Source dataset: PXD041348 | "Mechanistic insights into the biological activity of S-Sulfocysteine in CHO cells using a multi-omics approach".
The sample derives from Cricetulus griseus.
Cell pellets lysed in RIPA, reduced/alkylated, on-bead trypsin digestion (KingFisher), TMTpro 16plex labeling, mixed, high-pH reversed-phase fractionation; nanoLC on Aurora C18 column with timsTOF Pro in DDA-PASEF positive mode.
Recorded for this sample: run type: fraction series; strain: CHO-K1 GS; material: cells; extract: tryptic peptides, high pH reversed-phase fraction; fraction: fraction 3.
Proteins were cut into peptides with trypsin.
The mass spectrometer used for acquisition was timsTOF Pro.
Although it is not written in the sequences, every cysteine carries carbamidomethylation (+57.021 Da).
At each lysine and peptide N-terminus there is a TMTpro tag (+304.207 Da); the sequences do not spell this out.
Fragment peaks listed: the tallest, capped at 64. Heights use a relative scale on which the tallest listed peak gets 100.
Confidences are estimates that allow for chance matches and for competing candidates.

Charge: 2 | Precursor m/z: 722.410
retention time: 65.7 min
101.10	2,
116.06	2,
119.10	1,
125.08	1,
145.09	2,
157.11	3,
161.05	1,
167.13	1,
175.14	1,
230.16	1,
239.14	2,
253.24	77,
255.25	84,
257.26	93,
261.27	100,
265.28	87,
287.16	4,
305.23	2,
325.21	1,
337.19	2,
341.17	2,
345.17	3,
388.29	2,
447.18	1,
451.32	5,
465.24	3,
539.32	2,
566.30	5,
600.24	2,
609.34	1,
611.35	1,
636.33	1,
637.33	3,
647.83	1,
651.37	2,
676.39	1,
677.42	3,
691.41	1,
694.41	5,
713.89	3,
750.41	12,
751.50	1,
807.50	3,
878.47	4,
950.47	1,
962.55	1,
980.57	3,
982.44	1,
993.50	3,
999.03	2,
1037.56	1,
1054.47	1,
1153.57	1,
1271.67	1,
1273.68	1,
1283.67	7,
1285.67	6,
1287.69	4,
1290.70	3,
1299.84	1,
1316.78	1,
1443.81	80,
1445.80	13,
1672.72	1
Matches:
1. CTALQDK [90%]
Calculated mass: 1442.8048 Da | Matched intensity: 19% | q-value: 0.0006
Annotated peaks: 451.32 y1 | 694.41 y3 | 807.50 y4 | 465.24 b1 | 566.30 b2 | 637.33 b3 | 750.41 b4 | 878.47 b5 | 993.50 b6 | 676.39 y3-H2O | 962.55 y6-NH3 | 609.34 a3 | 713.89 precursor-NH3 2+ | 1443.81 precursor